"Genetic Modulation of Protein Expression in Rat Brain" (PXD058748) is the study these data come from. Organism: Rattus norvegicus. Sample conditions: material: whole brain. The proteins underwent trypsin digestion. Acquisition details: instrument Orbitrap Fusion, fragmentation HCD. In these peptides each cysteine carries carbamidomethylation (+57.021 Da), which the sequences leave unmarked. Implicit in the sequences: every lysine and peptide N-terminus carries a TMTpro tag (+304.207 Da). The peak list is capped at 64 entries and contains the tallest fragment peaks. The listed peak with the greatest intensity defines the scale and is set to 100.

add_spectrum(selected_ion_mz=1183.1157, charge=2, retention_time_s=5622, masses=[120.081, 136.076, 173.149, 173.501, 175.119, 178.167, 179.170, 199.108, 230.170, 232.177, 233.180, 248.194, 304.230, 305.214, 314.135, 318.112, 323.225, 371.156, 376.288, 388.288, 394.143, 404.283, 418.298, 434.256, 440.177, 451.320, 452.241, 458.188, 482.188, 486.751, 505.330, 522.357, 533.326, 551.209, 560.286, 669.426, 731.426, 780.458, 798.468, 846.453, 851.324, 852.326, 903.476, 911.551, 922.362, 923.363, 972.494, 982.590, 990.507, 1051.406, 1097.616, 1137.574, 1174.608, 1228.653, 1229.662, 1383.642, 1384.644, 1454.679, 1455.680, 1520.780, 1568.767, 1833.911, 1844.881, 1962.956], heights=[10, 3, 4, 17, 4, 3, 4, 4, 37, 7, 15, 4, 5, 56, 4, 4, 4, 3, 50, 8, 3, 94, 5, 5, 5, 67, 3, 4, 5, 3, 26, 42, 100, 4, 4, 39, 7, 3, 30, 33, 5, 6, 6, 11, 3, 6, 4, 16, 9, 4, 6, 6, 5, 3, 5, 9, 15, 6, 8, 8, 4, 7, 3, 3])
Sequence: VEPTDGSFMDAIEFAK
Confidence: 99%
Could also be: n/a
PTMs: only the fixed ones | Molecular formula: C94[13C]14H167N19[15N]4O33S | Error: +0.0 ppm | Share of listed intensity explained: 77% | Cleavages seen: 14 of 15 | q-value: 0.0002 | Source protein: Hydroxyacid-oxoacid transhydrogenase, mitochondrial (Adhfe1, Q4QQW3) | Position in protein: 112-127 | Taxon: Rattus norvegicus | Measured neutral mass: 2364.217 Da | Residues whose order the peaks leave open: P3-T4
Ions assigned: 533.326 [b2], 404.283 [b1], 451.320 [y1], 305.214 [tag ion], 376.288 [a1], 522.357 [y2], 669.426 [y3], 846.453 [b5], 798.468 [y4], 505.330 [a2], 982.590 [y6], 1384.644 [b10 iso1], 911.551 [y5], 120.081 [immonium F], 1383.642 [b10], 990.507 [b7], 1455.680 [b11 iso1], 731.426 [b4], 1097.616 [y7], 1137.574 [b8], 1454.679 [b11], 903.476 [b6], 1174.608 [parent-NH3++], 318.112 [int. MDA], 972.494 [b7-H2O], 314.135 [int. PTD], 199.108 [int. PT], 458.188 [int. PTDGS], 394.143 [int. FMD], 1228.653 [y8], 780.458 [y4-H2O], 371.156 [int. PTDG]